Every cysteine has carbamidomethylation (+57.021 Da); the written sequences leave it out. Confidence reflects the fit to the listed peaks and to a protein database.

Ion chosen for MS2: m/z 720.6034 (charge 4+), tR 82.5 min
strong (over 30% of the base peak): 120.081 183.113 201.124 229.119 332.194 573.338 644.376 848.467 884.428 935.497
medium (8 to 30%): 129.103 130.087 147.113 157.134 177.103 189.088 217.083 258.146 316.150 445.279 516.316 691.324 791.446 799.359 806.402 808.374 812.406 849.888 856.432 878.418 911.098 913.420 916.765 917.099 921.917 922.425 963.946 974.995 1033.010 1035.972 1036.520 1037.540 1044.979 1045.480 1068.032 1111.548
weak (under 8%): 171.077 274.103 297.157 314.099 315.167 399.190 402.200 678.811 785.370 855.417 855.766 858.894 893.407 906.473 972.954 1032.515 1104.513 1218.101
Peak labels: 120.08 -> Imm-F; 573.34 -> y(6); 229.12 -> b(2); 644.38 -> y(7); 201.12 -> a(2); 332.19 -> y(3); 848.47 -> y(9); 884.43 -> y(28)^3; 935.50 -> y(10); 812.41 -> y(26)^3; 445.28 -> y(4); 791.45 -> y(8); 1111.55 -> y(23)^2; 147.11 -> y(1); 1045.48 -> b(22)^2 M+1; 129.10 -> y(1)-18; 922.43 -> b(19)^2; 1035.97 -> b(22)-18^2; 189.09 -> int. TS; 217.08 -> int. SE; 1044.98 -> b(22)^2; 913.42 -> b(19)-18^2; 516.32 -> y(5); 316.15 -> b(3); 258.15 -> y(2)-17; 975.00 -> y(20)^2; 1033.01 -> y(21)^2 M+1; 130.09 -> y(1)-17; 963.95 -> b(20)-18^2; 1068.03 -> y(22)^2; 171.08 -> int. TS-18; 906.47 -> y(19)^2; 1218.10 -> y(26)^2; 855.42 -> y(27)^3; 315.17 -> y(3)-17; 1032.52 -> y(21)^2; 972.95 -> b(20)^2; 274.10 -> int. SEG
ID: IDSEGGVSAN[Deamidated]HTSRATSTATSGFAGAIGQK, probability 99%
PTMs: deamidation on N10; Formula: C118H191N37O47; Explained intensity: 78%; Backbone bonds with an ion: 18 of 29; Source protein: Peroxisomal multifunctional enzyme type 2 (HSD17B4, P51659); Residues: 302-331; Protein's organism: Homo sapiens; Measured neutral mass: 2878.384 Da; Stretches of unproven order: I1-D2, G5-V7, T12-A19, G28-Q29

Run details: Species of origin: Homo sapiens. The sample: method: Q Exactive, LC-MS/MS. The digesting enzyme was trypsin. The fragmentation method was HCD.